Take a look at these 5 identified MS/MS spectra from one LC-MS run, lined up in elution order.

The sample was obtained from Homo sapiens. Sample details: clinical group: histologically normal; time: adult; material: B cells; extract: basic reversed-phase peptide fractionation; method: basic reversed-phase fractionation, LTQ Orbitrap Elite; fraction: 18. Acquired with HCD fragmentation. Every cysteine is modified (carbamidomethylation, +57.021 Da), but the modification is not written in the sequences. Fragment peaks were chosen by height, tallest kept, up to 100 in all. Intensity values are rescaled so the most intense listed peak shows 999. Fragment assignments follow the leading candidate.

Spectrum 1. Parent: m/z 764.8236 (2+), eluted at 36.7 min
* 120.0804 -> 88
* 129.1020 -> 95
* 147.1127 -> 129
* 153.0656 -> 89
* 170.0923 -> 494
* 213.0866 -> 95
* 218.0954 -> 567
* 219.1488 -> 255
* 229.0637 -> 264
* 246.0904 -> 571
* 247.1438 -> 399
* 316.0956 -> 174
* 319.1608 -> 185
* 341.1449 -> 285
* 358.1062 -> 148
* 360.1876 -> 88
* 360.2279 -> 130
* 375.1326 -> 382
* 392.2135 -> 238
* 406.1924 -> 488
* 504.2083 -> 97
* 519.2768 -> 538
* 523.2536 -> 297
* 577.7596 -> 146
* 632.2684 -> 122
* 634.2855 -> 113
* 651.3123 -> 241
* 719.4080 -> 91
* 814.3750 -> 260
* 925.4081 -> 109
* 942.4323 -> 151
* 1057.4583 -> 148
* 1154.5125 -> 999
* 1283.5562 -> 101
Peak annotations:
147.1127	y1
392.2135	y4
523.2536	y5
651.3123	y6
814.3750	y7
942.4323	y8
1057.4583	y9
1154.5125	y10
577.7596	y10^2
1283.5562	y11
246.0904	b2
375.1326	b3
129.1020	y1-18
634.2855	y6-17
925.4081	y8-17
229.0637	b2-17
358.1062	b3-17
218.0954	a2
213.0866	int. PD
341.1449	int. PDQ
504.2083	int. PDQY
632.2684	int. PDQYQ
Peptide call: NMEPDQYQMGSTK
Assignment confidence: firm, 99%
Not ruled out: n/a
Modifications: none; Precursor mass error: -0.5 ppm; Taxon: Homo sapiens; Precursor neutral mass: 1527.633 Da

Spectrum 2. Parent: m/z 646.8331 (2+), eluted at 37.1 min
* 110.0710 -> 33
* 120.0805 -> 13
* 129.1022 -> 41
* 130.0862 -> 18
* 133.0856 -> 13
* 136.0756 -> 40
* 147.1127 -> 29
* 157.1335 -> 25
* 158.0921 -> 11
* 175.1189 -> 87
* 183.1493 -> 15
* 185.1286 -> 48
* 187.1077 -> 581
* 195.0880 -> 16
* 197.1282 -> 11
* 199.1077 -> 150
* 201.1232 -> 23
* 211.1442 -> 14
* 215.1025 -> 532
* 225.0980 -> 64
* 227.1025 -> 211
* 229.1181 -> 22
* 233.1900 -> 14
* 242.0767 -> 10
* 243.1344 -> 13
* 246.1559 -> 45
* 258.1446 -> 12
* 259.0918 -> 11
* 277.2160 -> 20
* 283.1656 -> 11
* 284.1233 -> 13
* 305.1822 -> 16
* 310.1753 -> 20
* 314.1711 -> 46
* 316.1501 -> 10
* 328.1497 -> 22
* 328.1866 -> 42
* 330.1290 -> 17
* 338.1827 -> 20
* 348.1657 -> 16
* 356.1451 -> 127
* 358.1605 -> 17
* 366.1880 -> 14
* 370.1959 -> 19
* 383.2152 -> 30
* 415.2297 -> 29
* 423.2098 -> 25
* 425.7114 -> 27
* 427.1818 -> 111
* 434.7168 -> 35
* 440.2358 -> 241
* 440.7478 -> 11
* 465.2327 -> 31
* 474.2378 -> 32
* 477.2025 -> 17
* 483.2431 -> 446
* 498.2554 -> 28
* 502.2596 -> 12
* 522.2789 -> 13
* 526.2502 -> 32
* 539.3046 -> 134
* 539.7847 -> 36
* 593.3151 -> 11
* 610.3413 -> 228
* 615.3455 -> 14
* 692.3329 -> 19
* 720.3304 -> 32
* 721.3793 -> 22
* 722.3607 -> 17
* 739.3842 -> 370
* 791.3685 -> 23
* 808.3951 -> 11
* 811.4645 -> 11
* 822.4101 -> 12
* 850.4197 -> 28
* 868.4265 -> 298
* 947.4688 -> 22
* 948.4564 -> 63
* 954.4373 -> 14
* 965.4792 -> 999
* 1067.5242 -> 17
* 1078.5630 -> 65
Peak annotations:
175.1189	y1
246.1559	y2
383.2152	y3
440.2358	y4
539.3046	y5
610.3413	y6
739.3842	y7
370.1959	y7^2
868.4265	y8
434.7168	y8^2
965.4792	y9
483.2431	y9^2
1078.5630	y10
539.7847	y10^2
215.1025	b2
328.1866	b3
158.0921	y1-17
366.1880	y3-17
423.2098	y4-17
522.2789	y5-17
593.3151	y6-17
721.3793	y7-18
722.3607	y7-17
850.4197	y8-18
425.7114	y8-18^2
947.4688	y9-18
948.4564	y9-17
474.2378	y9-18^2
310.1753	b3-18
187.1077	a2
183.1493	int. LP-28
195.0880	int. GH
199.1077	int. PE-28
211.1442	int. LP
227.1025	int. PE
259.0918	int. EE
330.1290	int. EEA
356.1451	int. PEE
427.1818	int. PEEA
526.2502	int. PEEAV
110.0710	imm H
Peptide call: DVLPEEAVGHAR
Assignment confidence: firm, 99%
Not ruled out: n/a
Modifications: none; Precursor mass error: -0.3 ppm; Taxon: Homo sapiens; Precursor neutral mass: 1291.652 Da

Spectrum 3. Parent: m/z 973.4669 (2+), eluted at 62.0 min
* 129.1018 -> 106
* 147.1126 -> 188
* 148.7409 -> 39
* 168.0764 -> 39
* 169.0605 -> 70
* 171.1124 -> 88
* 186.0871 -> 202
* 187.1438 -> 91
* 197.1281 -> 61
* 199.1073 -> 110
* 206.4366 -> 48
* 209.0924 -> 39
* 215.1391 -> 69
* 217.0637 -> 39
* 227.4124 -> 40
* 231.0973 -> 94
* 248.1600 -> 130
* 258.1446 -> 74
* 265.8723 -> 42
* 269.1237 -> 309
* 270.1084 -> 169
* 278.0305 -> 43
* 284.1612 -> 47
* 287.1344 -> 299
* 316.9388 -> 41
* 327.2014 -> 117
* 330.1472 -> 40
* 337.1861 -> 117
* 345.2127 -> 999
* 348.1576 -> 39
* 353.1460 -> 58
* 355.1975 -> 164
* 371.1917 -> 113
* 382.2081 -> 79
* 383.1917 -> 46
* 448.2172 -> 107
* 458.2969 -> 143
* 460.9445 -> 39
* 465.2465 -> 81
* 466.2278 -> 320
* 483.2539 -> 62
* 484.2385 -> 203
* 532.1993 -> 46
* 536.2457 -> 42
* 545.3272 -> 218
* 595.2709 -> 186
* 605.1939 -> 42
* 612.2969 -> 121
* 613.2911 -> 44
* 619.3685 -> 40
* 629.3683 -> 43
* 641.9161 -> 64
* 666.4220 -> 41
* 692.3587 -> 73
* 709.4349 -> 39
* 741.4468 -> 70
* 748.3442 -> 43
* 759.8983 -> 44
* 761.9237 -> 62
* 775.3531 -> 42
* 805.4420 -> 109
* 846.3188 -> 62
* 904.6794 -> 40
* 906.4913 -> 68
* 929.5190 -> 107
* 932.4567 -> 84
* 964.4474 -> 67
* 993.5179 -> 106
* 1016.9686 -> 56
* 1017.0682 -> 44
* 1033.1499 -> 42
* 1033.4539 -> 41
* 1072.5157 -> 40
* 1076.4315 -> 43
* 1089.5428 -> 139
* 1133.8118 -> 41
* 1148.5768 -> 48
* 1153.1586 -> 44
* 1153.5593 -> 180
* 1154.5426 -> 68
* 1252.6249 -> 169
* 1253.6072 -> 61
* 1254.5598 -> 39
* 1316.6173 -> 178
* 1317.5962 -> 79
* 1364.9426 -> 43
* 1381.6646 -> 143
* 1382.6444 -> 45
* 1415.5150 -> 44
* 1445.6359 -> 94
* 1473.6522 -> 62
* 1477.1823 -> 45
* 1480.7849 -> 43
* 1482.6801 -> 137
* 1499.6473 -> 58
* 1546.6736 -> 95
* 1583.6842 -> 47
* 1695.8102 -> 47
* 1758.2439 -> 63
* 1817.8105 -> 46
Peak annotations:
147.1126	y1
248.1600	y2
345.2127	y3
458.2969	y4
545.3272	y5
692.3587	y6
805.4420	y7
906.4913	y8
993.5179	y9
1153.5593	y10
1316.6173	y11
186.0871	b2
287.1344	b3
1254.5598	b11
129.1018	y1-18
327.2014	y3-18
741.4468	y7-64
1252.6249	y11-64
1381.6646	y12-64
168.0764	b2-18
169.0605	b2-17
269.1237	b3-18
270.1084	b3-17
382.2081	b4-18
383.1917	b4-17
483.2539	b5-18
484.2385	b5-17
612.2969	b6-18
775.3531	b7-18
1583.6842	b14-18
964.4474	precursor-18^2
171.1124	int. PT-28
187.1438	int. TL-28
197.1281	int. TL-18
199.1073	int. PT
215.1391	int. TL
231.0973	int. TE
330.1472	int. LM(+15.99)S-18
348.1576	int. LM(+15.99)S
Peptide call: QGTLTEYCSTLM(+15.99)SLPTK
Assignment confidence: firm, 99%
Not ruled out: n/a
Modifications: oxidation on M12; Precursor mass error: +1.0 ppm; Precursor neutral mass: 1944.919 Da

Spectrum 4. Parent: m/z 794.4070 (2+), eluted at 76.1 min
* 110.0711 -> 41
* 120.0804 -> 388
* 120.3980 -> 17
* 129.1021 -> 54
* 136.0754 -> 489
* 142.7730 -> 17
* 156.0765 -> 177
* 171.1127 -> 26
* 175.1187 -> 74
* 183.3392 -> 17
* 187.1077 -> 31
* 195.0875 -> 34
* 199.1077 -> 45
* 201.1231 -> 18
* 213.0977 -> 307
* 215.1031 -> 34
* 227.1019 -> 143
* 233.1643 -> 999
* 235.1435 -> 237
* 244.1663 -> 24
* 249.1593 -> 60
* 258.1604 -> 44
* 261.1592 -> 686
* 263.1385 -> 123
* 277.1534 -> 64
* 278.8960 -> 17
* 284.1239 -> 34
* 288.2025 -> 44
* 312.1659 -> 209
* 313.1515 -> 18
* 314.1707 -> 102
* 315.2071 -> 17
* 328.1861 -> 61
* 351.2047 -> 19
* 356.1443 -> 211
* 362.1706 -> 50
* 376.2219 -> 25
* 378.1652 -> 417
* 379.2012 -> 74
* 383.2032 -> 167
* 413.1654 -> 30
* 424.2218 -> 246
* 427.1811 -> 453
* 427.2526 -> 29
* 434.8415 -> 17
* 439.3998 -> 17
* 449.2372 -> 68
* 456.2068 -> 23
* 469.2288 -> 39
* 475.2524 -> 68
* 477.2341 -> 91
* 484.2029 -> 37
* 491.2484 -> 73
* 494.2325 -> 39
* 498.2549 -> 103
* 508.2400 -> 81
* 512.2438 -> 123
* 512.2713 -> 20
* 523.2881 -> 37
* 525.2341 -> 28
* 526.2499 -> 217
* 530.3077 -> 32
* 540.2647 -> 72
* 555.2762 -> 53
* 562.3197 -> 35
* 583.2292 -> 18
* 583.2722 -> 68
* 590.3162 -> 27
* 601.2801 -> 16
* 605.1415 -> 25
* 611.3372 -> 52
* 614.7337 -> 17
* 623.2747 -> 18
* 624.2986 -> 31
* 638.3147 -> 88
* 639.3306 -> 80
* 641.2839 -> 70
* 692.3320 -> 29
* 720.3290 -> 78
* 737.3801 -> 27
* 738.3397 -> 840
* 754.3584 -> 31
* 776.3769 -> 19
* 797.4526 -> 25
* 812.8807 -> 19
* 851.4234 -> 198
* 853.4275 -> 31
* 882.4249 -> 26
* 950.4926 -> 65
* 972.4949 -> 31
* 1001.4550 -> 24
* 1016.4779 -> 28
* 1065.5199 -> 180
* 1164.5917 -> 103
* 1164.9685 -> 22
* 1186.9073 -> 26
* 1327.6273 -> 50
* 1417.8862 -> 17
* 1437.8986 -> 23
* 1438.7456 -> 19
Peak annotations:
156.0765	y1
213.0977	y2
312.1659	y3
383.2032	y4
512.2438	y5
641.2839	y6
738.3397	y7
851.4234	y8
950.4926	y9
1065.5199	y10
1164.5917	y11
261.1592	b2
424.2218	b3
523.2881	b4
638.3147	b5
737.3801	b6
195.0875	y2-18
494.2325	y5-18
623.2747	y6-18
720.3290	y7-18
233.1643	a2
171.1127	int. AV
187.1077	int. VD-28
199.1077	int. PE-28
215.1031	int. VD
227.1019	int. PE
235.1435	int. YV-28
249.1593	int. IY-28
263.1385	int. YV
277.1534	int. IY
314.1707	int. VDV
328.1861	int. DVL
356.1443	int. PEE
376.2219	int. IYV
378.1652	int. YVD
427.1811	int. PEEA
427.2526	int. VDVL
469.2288	int. LPEE
477.2341	int. YVDV
491.2484	int. IYVD
526.2499	int. PEEAV
583.2722	int. PEEAVG
110.0711	imm H
120.0804	imm F
136.0754	imm Y
Peptide call: FIYVDVLPEEAVGH
Assignment confidence: firm, 99%
Not ruled out: n/a
Modifications: none; Precursor mass error: +0.9 ppm; Taxon: Homo sapiens; Precursor neutral mass: 1586.799 Da

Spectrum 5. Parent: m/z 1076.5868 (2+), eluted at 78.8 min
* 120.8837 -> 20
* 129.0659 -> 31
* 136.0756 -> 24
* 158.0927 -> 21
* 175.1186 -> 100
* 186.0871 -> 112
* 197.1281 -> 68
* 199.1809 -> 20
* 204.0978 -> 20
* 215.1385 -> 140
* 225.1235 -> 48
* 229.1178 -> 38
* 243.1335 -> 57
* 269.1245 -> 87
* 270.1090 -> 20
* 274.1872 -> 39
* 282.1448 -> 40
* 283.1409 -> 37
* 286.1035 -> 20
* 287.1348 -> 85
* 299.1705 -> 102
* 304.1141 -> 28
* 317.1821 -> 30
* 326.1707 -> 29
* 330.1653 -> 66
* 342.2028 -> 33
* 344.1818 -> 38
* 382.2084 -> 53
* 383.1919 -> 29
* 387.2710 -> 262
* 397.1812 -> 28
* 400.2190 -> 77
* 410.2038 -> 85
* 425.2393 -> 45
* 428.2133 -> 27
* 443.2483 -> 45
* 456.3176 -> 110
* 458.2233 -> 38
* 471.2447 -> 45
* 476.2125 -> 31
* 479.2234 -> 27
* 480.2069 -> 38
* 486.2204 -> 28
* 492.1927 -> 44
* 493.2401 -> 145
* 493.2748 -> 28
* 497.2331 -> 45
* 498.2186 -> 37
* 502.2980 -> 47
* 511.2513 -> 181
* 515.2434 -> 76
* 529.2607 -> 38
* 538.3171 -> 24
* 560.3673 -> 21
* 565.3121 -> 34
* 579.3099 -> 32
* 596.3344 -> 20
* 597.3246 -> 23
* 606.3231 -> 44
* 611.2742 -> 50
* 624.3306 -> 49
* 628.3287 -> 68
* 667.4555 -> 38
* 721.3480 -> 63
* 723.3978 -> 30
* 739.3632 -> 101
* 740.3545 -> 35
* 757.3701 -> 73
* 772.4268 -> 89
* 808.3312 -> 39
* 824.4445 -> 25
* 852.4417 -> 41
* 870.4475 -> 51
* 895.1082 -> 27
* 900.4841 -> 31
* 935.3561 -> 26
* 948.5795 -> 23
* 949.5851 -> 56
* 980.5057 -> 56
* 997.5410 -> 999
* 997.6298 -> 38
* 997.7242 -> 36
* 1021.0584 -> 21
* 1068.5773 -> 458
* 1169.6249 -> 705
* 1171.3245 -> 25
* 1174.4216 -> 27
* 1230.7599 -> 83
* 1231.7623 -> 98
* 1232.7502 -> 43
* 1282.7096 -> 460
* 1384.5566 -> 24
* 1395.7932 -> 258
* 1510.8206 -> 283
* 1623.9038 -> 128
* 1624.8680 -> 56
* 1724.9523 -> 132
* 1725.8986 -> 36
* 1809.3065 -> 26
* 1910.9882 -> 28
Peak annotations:
175.1186	y1
274.1872	y2
387.2710	y3
502.2980	y4
772.4268	y7
900.4841	y8
997.5410	y9
1068.5773	y10
1169.6249	y11
1282.7096	y12
1395.7932	y13
1510.8206	y14
1623.9038	y15
1724.9523	y16
243.1335	b2
428.2133	b4
529.2607	b5
757.3701	b7
870.4475	b8
158.0927	y1-17
980.5057	y9-17
225.1235	b2-18
282.1448	b3-18
410.2038	b4-18
511.2513	b5-18
624.3306	b6-18
739.3632	b7-18
852.4417	b8-18
215.1385	a2
400.2190	a4
186.0871	int. GQ
229.1178	int. LD
269.1245	int. GQT-18
283.1409	int. PQG
287.1348	int. GQT
299.1705	int. IGQ
330.1653	int. TLD
342.2028	int. LDL
397.1812	int. PQGN
443.2483	int. TLDL
458.2233	int. QTLD
611.2742	int. PQGNVD
Peptide call: EIGQTLDLLTAPQGNVDLVR
Assignment confidence: firm, 99%
Not ruled out: n/a
Modifications: none; Precursor mass error: +2.6 ppm; Taxon: Homo sapiens; Precursor neutral mass: 2151.159 Da